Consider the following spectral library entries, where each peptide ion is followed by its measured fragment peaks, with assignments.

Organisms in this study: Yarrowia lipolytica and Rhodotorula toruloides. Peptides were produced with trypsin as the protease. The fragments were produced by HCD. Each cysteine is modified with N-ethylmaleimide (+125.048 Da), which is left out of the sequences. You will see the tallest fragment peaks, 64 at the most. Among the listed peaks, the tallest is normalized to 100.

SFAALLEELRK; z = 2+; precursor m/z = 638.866
110.070	18	?
120.080	27	imm. F
120.316	6	?
129.101	18	y1-H2O
130.085	10	y1-NH3
136.075	35	?
138.793	6	?
147.112	33	y1
159.091	16	?
162.694	7	?
171.112	10	?
175.119	10	?
178.318	68	?
183.148	9	?
207.112	57	a2
227.102	9	?
235.106	44	b2
235.287	8	?
239.114	7	?
242.148	8	?
288.135	10	b3-H2O
306.144	63	b3
325.185	12	?
333.186	8	?
355.228	19	?
357.249	21	?
377.181	31	b4
379.375	10	?
390.212	23	?
416.296	10	y3
464.231	23	?
481.798	18	?
486.295	20	y8^2
490.267	18	b5
507.297	11	?
521.816	46	y9^2
525.305	10	?
553.373	11	?
573.859	17	?
595.353	12	y10^2
610.380	17	?
620.385	12	?
633.410	19	?
668.412	13	?
674.384	48	y5
715.394	11	?
769.444	28	y6-H2O
787.468	100	y6
863.361	12	?
900.549	60	y7
971.586	52	y8
1042.625	53	y9
1076.645	9	?
Match confidence: 0.99

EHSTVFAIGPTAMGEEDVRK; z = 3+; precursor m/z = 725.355
120.080	19	imm. F
129.101	21	y1-H2O
132.803	10	?
136.074	41	?
147.111	17	y1
157.109	13	?
175.118	33	?
178.320	50	?
221.096	12	?
249.096	25	b2-H2O
267.109	36	b2
277.046	16	?
292.130	29	?
386.684	16	b7^2
402.281	19	y3
419.170	18	?
460.251	58	?
486.231	53	?
490.226	30	?
518.242	20	?
536.164	17	?
536.245	21	b5-H2O
554.254	19	b5
554.720	23	?
555.224	29	?
585.266	22	?
616.805	56	y11^2
635.194	21	?
645.308	100	y12^2
645.775	28	?
668.333	48	?
676.178	16	?
682.328	18	?
701.326	15	b6
716.279	28	?
716.882	25	?
719.355	94	precursor-H2O^3
772.364	56	b7
810.913	63	y15^2
832.417	74	y7
867.917	38	?
885.451	37	b8
910.971	22	y17^2
924.428	27	?
941.442	20	?
942.484	41	b9
954.487	97	y18^2
960.552	24	?
963.453	50	y8
978.498	23	?
989.333	42	?
1034.505	44	y9
1135.549	22	y10
1172.510	26	?
1232.601	31	y11
1275.666	24	?
1289.622	70	y12
Match confidence: 0.99

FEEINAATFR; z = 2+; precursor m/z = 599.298
120.070	1	?
120.080	45	imm. F
120.091	1	?
175.118	5	y1
178.314	2	?
186.090	6	?
197.128	4	?
215.138	5	internal-EI-CO
225.123	1	internal-EI-H2O
228.134	1	internal-IN
231.113	1	?
241.082	1	internal-EE-H2O
243.133	2	internal-EI
249.123	62	a2
259.092	5	internal-EE
277.118	62	b2
305.160	1	y2-NH3
322.187	5	y2
339.166	4	?
354.166	2	internal-EEI-H2O
372.177	2	internal-EEI
378.166	2	a3
388.151	2	b3-H2O
406.160	40	b3
410.203	1	?
423.235	12	y3
477.254	1	?
481.244	1	?
491.248	4	a4
494.271	24	y4
519.244	3	b4
565.308	24	y5
581.293	2	?
590.294	3	precursor-H2O^2
616.267	1	?
662.325	4	y6-NH3
679.351	84	y6
690.319	4	?
704.323	1	b6
792.263	1	?
792.435	54	y7
903.465	7	y8-H2O
904.452	4	y8-NH3
921.475	100	y8
926.552	1	?
1032.504	4	y9-H2O
1033.493	2	y9-NH3
1050.517	17	y9
1061.485	2	?
Match confidence: 0.99

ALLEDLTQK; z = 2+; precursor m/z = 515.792
120.080	8	?
129.101	9	y1-H2O
130.085	6	y1-NH3
136.075	14	?
147.112	14	y1
157.133	62	a2
175.118	3	?
178.317	4	?
183.148	15	?
185.110	2	?
185.127	34	b2
196.144	2	?
197.128	4	internal-LT-H2O
199.179	5	internal-LL-CO
211.143	12	?
214.154	6	?
215.138	6	internal-LT
224.137	2	?
227.176	3	internal-LL
243.133	7	internal-LE
244.164	12	?
253.191	2	?
258.145	2	y2-NH3
275.171	4	y2
287.106	6	?
298.212	6	b3
310.174	6	?
315.101	7	?
357.249	2	?
358.162	3	internal-LED
367.197	7	?
374.208	7	?
376.218	8	y3
423.731	17	y7^2
454.229	5	?
458.729	7	?
478.209	2	?
480.273	3	y8^2
487.296	5	?
489.302	6	y4
497.292	5	?
497.786	3	?
506.299	46	?
558.335	11	?
573.322	8	?
574.326	11	?
601.297	4	?
604.329	27	y5
657.403	9	?
686.398	3	?
687.408	5	?
706.319	3	?
715.346	17	?
733.372	53	y6
787.457	4	?
788.458	14	?
819.402	3	?
820.464	25	?
828.450	2	y7-H2O
846.455	100	y7
916.350	27	?
932.449	7	?
933.540	3	?
959.541	3	y8
Match confidence: 0.99

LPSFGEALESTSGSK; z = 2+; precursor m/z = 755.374
120.080	9	imm. F
122.627	6	?
124.837	5	?
129.102	9	y1-H2O
130.086	8	y1-NH3
136.075	10	?
138.849	6	?
147.112	19	y1
164.919	8	?
173.128	49	?
178.323	45	?
183.148	20	a2
185.091	18	internal-PS
201.123	22	?
207.114	10	?
211.144	18	b2
242.929	7	?
247.185	9	?
258.105	8	internal-GEA
317.217	10	?
331.126	8	?
333.130	9	?
417.250	11	?
431.302	10	?
432.305	11	?
468.260	11	?
521.250	8	?
546.334	13	?
566.277	16	y6
631.308	13	b6
645.801	9	?
656.809	23	?
683.276	9	?
689.826	11	y14-H2O^2
695.321	27	y7
698.833	100	y14^2
702.345	9	b7
711.216	10	?
711.343	10	?
712.346	10	?
737.361	15	?
745.865	14	?
746.356	31	?
790.406	14	?
791.402	25	?
795.443	9	?
808.400	22	y8
831.390	10	?
879.440	39	y9
976.477	16	?
977.483	22	?
1008.468	43	?
1065.499	66	y11
1087.517	11	?
1092.516	13	?
1093.508	19	?
1206.561	10	?
1207.562	22	?
1212.573	42	y12
1299.603	86	y13
1307.600	10	?
1308.601	17	?
Match confidence: 0.99

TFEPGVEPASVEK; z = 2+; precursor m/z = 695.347
110.070	2	?
112.500	3	?
112.507	2	?
113.929	2	?
120.079	4	imm. F
129.100	8	y1-H2O
146.510	2	?
147.110	2	y1
155.080	5	internal-PG
157.095	2	internal-GV
178.315	7	?
178.331	3	?
179.618	2	?
221.126	63	a2
249.121	35	b2
251.148	5	?
264.434	2	?
277.117	3	internal-FE
337.185	10	?
350.217	4	?
355.194	4	internal-PASV
357.348	3	?
365.179	5	?
378.164	14	b3
383.189	8	internal-EPGV
445.320	5	?
449.287	4	?
450.287	6	?
466.230	3	?
483.196	3	?
494.216	3	?
506.767	56	y10^2
549.352	5	?
582.260	5	?
630.344	36	y6
741.372	6	y7-H2O
759.387	20	y7
858.452	8	y8
866.421	3	?
915.473	14	y9
994.513	3	y10-H2O
1012.529	100	y10
1123.561	3	y11-H2O
1141.566	10	y11
Match confidence: 0.99